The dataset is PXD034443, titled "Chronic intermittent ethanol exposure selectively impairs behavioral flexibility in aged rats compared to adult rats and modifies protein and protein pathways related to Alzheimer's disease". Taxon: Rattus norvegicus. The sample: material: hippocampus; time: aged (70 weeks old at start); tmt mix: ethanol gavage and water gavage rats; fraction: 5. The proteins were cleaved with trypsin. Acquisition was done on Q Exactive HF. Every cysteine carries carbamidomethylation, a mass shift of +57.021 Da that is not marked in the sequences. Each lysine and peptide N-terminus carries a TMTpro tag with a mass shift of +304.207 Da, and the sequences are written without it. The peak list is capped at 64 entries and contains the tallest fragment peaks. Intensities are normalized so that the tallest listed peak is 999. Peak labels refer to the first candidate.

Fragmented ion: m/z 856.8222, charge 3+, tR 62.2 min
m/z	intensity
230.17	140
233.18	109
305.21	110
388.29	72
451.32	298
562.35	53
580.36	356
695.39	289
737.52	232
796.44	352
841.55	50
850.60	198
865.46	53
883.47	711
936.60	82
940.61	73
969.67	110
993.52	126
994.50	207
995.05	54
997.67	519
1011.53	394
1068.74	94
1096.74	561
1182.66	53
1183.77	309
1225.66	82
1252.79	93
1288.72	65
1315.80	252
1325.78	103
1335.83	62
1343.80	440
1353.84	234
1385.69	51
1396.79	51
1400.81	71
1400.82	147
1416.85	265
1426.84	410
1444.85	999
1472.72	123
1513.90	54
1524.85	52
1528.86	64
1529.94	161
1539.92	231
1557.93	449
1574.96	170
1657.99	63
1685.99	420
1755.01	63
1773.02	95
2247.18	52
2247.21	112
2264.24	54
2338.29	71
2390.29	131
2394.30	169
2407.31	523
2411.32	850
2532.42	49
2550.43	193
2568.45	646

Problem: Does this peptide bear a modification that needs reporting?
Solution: Nope.

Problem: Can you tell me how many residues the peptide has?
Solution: 14 residues.

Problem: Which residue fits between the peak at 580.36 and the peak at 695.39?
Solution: Delta = 115.03; match: aspartate (D) (residue mass 115.03).

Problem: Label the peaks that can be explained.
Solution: {"451.32": "y1 +K", "580.36": "y2 +E", "695.39": "y3 +D", "796.44": "y4 +T", "883.47": "y5 +S", "1011.53": "y6 +Q", "1225.66": "y8 +TI", "1385.69": "y9 +C", "1472.72": "y10 +S", "737.52": "b1 +K", "850.60": "b2 +L", "997.67": "b3 +F", "1096.74": "b4 +V", "1183.77": "b5 +S", "1343.80": "b6 +C", "1444.85": "b7 +T", "1557.93": "b8 +I", "1685.99": "b9 +Q", "1773.02": "b10 +S", "995.05": "b12++ +TD", "562.35": "y2-H2O", "865.46": "y5-H2O", "993.52": "y6-H2O", "994.50": "y6-NH3", "1325.78": "b6-H2O", "1426.84": "b7-H2O", "1539.92": "b8-H2O", "1755.01": "b10-H2O", "969.67": "a3", "1068.74": "a4", "1315.80": "a6", "1416.85": "a7", "1529.94": "a8", "1657.99": "a9", "2568.45": "precursor", "305.21": "whole tag"}

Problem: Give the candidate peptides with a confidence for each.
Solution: KLFVSCTIQSTDEK - secure, 99%

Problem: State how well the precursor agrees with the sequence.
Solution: The calculated value is m/z 856.8223, and the resulting error is -0.1 ppm.

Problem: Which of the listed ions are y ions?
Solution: y1, y2, y3, y4, y5, y6, y8, y9 and y10.